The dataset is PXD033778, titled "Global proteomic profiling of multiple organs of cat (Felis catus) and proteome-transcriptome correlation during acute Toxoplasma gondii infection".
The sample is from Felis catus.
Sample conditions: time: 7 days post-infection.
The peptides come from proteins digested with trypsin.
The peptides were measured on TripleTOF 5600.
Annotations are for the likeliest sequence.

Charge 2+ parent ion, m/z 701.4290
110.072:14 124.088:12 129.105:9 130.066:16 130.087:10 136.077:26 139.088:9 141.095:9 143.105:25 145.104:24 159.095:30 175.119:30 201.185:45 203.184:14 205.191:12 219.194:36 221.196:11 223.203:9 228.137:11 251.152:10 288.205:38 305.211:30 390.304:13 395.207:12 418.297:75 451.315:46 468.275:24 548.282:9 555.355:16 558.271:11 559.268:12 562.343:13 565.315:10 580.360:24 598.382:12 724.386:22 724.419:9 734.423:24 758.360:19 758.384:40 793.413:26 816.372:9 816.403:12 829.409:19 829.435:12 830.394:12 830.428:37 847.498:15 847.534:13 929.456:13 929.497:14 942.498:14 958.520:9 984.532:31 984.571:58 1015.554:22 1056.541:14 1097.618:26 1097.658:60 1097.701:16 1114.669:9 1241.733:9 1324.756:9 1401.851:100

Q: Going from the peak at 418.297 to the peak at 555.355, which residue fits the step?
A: The match is histidine (H): gap 137.058, residue mass 137.059.

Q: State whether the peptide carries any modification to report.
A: Yes, the following: an iTRAQ 8-plex tag on the N-terminus.

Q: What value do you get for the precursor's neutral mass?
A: It comes to 1400.843 Da, via (m/z − 1.00728) × 2.

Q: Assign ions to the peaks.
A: 175.119 = y1; 288.205 = y2; 734.423 = y6; 847.498 = y7; 984.571 = y8; 418.297 = b1; 555.355 = b2; 1114.669 = b7; 390.304 = a1; 1401.851 = precursor; 110.072 = imm H; 305.211 = tag ion

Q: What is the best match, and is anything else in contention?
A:
1) (+304.21)-LHLGFIEIR (0.99)

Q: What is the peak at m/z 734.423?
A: mz=734.423; ion=y6; description=the last 6 residues (GFIEIR), charge 1+

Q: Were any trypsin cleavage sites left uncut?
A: It has none.

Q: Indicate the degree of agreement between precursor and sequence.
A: The theoretical value, m/z 701.4296, yields a relative error of -0.9 ppm.

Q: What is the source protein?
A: Luc7-like protein (FMC1-LUC7L2, A0ABI7ZF91), residues 282 to 290.